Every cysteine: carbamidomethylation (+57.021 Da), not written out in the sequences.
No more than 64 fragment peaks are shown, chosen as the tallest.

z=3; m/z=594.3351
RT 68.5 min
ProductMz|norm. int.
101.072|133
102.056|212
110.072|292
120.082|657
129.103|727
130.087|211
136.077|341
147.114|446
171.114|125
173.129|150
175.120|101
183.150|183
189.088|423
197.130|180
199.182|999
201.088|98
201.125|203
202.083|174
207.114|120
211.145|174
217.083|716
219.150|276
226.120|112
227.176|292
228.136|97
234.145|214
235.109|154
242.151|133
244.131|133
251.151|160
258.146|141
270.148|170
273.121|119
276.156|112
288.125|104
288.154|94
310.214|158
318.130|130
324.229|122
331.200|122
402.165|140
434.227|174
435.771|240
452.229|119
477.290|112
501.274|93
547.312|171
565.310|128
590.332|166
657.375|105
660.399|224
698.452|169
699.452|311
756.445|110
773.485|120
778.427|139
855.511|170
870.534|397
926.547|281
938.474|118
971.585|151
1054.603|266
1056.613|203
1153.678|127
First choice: LINSAEVQAVVRPAGEK (probable)
Modified residues: none
Theoretical neutral mass: 1779.9843 Da
Error: -0.5 ppm
Share of listed intensity explained: 35%
Cleavages seen: 10 of 16
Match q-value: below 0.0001
Protein match: Large ribosomal subunit protein uL4 (RPL4B, A0A1D8PFV1)
Protein positions: 290-306
Organism: Candida albicans
Precursor neutral mass: 1779.983 Da
Order not fixed by the main ion series: N3-E6, P13-G15
Fragment matches: y1 at 147.114 | y2 at 276.156 | y5 at 501.274 | y6 at 657.375 | y7 at 756.445 | y8 at 855.511 | y9 at 926.547 | y10 at 1054.603 | y11 at 1153.678 | b2 at 227.176 | y1-H2O at 129.103 | y1-NH3 at 130.087 | y2-H2O at 258.146 | a2 at 199.182 | internal PAG at 226.120 | internal NSA at 273.121 | internal NSAE at 402.165 | Imm-Q at 101.072 | Imm-E at 102.056

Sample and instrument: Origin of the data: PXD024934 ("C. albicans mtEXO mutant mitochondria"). In terms of species, the sample is from Candida albicans. The sample: material: isolated mitochondria; extract: FASP trypsin digest. Digest: trypsin. MS2 spectra: HCD, acquired on LTQ Orbitrap Elite.